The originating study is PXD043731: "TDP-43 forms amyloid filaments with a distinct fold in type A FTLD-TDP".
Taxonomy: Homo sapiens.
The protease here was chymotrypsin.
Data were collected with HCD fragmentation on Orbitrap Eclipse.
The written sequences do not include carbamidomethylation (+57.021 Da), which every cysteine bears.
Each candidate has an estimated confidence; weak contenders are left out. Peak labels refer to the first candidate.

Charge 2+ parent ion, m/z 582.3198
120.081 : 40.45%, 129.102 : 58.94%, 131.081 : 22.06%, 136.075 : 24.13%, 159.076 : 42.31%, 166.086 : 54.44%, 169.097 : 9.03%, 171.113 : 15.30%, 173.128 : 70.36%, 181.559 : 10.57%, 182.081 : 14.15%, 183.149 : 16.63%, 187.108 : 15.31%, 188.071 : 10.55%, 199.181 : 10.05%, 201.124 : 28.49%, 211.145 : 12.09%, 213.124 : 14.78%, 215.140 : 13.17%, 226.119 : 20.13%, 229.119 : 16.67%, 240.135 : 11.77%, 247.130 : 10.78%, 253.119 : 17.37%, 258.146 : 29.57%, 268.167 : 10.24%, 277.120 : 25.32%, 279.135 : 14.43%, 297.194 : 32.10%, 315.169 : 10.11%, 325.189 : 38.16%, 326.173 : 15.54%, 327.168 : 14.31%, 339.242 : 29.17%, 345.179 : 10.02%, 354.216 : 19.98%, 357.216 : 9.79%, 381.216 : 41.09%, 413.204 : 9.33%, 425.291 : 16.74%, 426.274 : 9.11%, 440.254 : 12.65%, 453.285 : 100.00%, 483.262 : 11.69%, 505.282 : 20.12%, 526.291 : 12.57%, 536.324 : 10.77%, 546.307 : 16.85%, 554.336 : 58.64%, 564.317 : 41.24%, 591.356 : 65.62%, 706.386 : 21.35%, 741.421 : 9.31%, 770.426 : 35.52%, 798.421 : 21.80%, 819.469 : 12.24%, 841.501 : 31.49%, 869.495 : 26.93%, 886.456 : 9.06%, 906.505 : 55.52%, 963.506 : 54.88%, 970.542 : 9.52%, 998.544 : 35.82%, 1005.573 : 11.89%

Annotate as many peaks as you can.
ion	m/z
y1 +F	166.086
y2 +S	253.119
y3 +K	381.216
y5 +PI	591.356
y6 +D	706.386
y7 +L	819.469
y8 +S	906.505
y9 +V	1005.573
b2 +SA	159.076
b3 +V	258.146
b4 +S	345.179
b10	998.544
b3-H2O	240.135
b4-H2O	327.168
b5-H2O	440.254
a2	131.081
internal-LDP	326.173
internal-PIK	339.242
internal-SLDP	413.204
internal-PIKS	426.274
F immonium	120.081

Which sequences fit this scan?
SAVSLDPIKSF (99%)

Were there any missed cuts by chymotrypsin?
Yes: after L5 (1 in all).

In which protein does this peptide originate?
Serine-threonine kinase receptor-associated protein (STRAP, Q9Y3F4), residues 210 to 220.

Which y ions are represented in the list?
y1, y2, y3, y5, y6, y7, y8 and y9.

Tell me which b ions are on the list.
b2, b3, b4 and b10.